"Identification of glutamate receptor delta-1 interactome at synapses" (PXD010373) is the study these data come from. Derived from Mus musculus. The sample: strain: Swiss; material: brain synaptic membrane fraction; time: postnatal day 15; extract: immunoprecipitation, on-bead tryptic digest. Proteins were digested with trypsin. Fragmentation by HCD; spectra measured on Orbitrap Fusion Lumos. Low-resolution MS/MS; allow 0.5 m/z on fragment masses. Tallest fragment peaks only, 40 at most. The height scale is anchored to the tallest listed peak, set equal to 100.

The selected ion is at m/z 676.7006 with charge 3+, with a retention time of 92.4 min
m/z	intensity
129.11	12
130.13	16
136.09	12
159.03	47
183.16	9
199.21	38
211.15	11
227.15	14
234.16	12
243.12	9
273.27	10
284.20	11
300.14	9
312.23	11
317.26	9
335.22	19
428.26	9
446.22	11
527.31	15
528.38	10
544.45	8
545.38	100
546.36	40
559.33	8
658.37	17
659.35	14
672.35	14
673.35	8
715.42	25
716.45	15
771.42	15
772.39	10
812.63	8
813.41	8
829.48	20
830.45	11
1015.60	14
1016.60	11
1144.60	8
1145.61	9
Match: LIEGMQVLEWNGIPLTSK (99%)
Chemical formula: C92H150N22O27S
Precursor mass error: +1.9 ppm
Share of listed intensity explained: 77%
Bond coverage: 12 of 17
Protein's organism: Mus musculus
Measured neutral mass: 2027.080 Da
Peaks accounted for: {"y1-H2O": 129.11, "y1-NH3": 130.13, "imm W": 159.03, "a2": 199.21, "b2": 227.15, "y2": 234.16, "y5++": 273.27, "y3-H2O": 317.26, "y3": 335.22, "y5-H2O or b5-NH3": 527.31, "b5": 544.45, "y5": 545.38, "y5 isotope": 546.36, "y6": 658.37, "b6": 672.35, "b6 isotope": 673.35, "y7": 715.42, "y7 isotope": 716.45, "b7": 771.42, "b7 isotope": 772.39, "y8": 829.48, "y8 isotope": 830.45, "y9": 1015.60, "y9 isotope": 1016.60, "y10": 1144.60}